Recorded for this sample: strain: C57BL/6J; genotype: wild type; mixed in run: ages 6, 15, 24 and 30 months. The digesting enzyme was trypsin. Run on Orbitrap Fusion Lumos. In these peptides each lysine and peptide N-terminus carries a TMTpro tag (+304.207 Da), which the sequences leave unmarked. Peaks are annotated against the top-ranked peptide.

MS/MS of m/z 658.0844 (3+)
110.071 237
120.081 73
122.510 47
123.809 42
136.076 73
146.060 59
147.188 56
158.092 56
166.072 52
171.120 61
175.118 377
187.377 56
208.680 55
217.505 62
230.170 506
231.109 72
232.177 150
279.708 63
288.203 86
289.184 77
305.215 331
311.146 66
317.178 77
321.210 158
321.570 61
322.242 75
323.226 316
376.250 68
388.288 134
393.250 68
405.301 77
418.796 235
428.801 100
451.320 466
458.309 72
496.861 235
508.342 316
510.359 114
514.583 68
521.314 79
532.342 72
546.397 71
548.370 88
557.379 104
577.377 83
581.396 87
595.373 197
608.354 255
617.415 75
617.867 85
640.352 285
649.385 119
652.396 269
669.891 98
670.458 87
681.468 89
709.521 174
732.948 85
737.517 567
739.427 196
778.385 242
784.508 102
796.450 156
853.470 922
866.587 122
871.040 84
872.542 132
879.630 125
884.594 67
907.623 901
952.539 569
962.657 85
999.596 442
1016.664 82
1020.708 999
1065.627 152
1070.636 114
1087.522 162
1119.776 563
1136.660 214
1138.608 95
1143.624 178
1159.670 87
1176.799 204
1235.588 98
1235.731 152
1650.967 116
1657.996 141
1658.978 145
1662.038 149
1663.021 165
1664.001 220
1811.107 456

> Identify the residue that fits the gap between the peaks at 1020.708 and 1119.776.
Delta = 99.068; match: valine (V) (residue mass 99.068).

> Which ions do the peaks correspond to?
451.32 is y1, 508.34 is y2, 595.37 is y3, 652.40 is y4, 739.43 is y5, 796.45 is y6, 853.47 is y7, 952.54 is y8, 1065.63 is y9, 1136.66 is y10, 1235.73 is y11, 737.52 is b1, 418.80 is b2^2, 907.62 is b3, 1020.71 is b4, 1119.78 is b5, 1176.80 is b6, 617.42 is b7^2, 289.18 is y3-H2O^2, 709.52 is a1, 879.63 is a3, 305.22 is whole tag

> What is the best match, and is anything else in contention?
1. KVAIVGGSGSGK | 0.99

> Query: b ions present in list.
b1, b2, b3, b4, b5, b6 and b7.

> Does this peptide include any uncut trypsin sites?
1, after K1.

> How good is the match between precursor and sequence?
Theoretical m/z = 658.0839, thus error = +0.8 ppm.